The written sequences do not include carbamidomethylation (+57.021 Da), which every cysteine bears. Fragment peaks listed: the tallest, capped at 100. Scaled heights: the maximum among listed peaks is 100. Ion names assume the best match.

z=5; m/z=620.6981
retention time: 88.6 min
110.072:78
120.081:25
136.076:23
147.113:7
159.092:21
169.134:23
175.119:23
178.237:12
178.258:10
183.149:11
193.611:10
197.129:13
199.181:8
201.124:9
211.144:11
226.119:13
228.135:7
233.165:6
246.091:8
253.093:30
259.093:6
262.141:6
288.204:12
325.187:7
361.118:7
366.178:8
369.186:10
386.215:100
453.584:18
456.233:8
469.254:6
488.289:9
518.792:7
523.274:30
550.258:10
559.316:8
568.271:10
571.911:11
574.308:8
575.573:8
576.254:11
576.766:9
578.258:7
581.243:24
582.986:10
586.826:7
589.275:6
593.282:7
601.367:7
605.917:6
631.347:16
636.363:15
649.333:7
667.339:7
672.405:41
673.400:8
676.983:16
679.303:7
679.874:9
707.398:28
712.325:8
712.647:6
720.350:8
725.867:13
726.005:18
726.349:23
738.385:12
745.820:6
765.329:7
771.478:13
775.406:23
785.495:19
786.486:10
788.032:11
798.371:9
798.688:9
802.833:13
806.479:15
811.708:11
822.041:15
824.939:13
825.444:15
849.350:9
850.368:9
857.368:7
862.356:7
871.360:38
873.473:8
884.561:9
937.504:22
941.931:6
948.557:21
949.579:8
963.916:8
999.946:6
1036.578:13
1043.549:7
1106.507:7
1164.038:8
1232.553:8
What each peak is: 175.12: y1+; 386.22: y3+; 193.61: y3++; 523.27: y4+; 262.14: y4++; 636.36: y5+; 707.40: y6+; 937.50: y8+; 469.25: y8++; 1036.58: y9+; 518.79: y9++; 631.35: y11++; 679.87: y12++; 453.58: y12+++; 676.98: y18+++; 726.01: y19+++; 788.03: y20+++; 811.71: y21+++; 593.28: y26^5; 253.09: b2+; 366.18: b3+; 568.27: b5+; 667.34: b6+; 738.39: b7+; 871.36: b15++; 1232.55: b22++; 369.19: y3-NH3+; 574.31: y10-NH3++; 550.26: b5-H2O+; 649.33: b6-H2O+; 862.36: b15-H2O++; 201.12: int. TV; 226.12: int. PQ; 228.14: int. QV; 325.19: int. PQV; 110.07: Imm-H; 120.08: Imm-F; 159.09: Imm-W
Match: HDLTTVAWFSQESSNPPQVMVALHPNR and a potassium ion in place of a proton (+37.956 Da), position not fixed by the fragments
Reliability: 90%
Precursor neutral mass: 3098.454 Da

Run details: Organism: Moorella thermoacetica ATCC 39073. Recorded for this sample: strain: ATCC 39073. The protease here was trypsin. MS instrument: Orbitrap Fusion Lumos | fragmentation: HCD.